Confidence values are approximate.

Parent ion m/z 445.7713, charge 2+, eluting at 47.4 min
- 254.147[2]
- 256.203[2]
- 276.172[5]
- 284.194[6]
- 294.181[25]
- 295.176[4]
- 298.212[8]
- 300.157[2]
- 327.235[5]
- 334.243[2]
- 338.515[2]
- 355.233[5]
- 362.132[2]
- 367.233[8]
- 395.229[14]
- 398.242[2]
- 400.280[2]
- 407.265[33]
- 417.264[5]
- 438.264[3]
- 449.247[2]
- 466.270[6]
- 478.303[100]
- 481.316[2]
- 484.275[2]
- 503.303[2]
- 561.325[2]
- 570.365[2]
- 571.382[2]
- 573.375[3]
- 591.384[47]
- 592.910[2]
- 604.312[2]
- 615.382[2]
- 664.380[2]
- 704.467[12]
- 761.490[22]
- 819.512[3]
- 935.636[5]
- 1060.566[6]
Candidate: EIGLAFIK (confidence 0.70); or EGILAFIK (confidence 0.20); or EIGLAIFK (confidence 0.05)
The order of two neighbouring residues is in doubt.
Precursor neutral mass: 889.528 Da
Annotated peaks (first sequence): 284.194: internal-IGL; 300.157: b3; 355.233: internal-IGLA; 395.229: b4-H2O; 407.265: y3; 466.270: b5-H2O; 478.303: y4; 484.275: b5; 591.384: y5; 761.490: y7

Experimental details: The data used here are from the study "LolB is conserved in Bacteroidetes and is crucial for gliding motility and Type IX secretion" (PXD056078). The origin of the sample is Flavobacterium johnsoniae. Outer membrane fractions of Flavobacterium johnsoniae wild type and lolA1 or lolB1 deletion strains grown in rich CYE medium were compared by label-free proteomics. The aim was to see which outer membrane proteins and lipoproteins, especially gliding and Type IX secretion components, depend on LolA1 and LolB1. Protease: trypsin. Tandem mass spectra were obtained on timsTOF Pro.